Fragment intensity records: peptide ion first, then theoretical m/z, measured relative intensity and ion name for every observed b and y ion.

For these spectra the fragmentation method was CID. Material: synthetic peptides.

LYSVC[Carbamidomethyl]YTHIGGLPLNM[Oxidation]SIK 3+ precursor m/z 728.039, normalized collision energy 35
260.1969 1 y2
277.1547 5 b2
347.2289 1 y3
361.1993 1 y6++
364.1867 2 b3
409.7257 22 y7++
463.2551 1 b4
466.2677 1 y8++
494.2643 1 y4
494.7784 1 y9++
523.2892 1 y10++
579.8312 2 y11++
597.7842 1 b10++
608.3073 3 y5
623.2858 1 b5
626.2950 8 b11++
648.3607 3 y12++
682.8370 28 b12++
698.8845 6 y13++
721.3913 2 y6
780.4161 7 y14++
786.3491 1 b6
787.9054 1 b14++
818.4440 49 y7
860.4315 23 y15++
887.3968 1 b7
909.9657 11 y16++
918.4446 1 b16++
931.5281 1 y8
953.4817 100 y17++
961.9606 1 b17++
988.5496 3 y9
1018.5026 3 b18++
1024.4557 2 b8
1035.0133 4 y18++
1045.5710 4 y10
1137.5398 1 b9
1158.6552 1 y11
1194.5612 1 b10
1251.5826 3 b11
1295.7140 1 y12
1364.6667 9 b12

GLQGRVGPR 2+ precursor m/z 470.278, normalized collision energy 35
171.1128 23 b2
175.1190 35 y1
272.1717 24 y2
292.6850 9 y5++
299.1714 12 b3
306.1848 1 b6++
321.1957 20 y6++
329.1932 83 y3
334.6956 1 b7++
356.1928 7 b4
383.2219 3 b8++
385.2250 41 y7++
428.2616 100 y4
441.7670 16 y8++
512.2939 56 b5
584.3627 8 y5
611.3624 28 b6
641.3842 20 y6
668.3839 35 b7
765.4366 36 b8
769.4427 7 y7

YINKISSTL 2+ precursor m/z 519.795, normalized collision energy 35
233.1496 6 y2
260.1499 1 b4++
277.1547 32 b2
320.1816 8 y3
360.2080 1 b6++
381.7214 1 y7++
391.1976 7 b3
407.2137 7 y4
438.2635 2 y8++
454.2478 13 b8++
632.3766 14 b5
648.3926 7 y6
719.4086 19 b6
762.4356 100 y7
806.4407 6 b7
875.5197 3 y8
907.4883 12 b8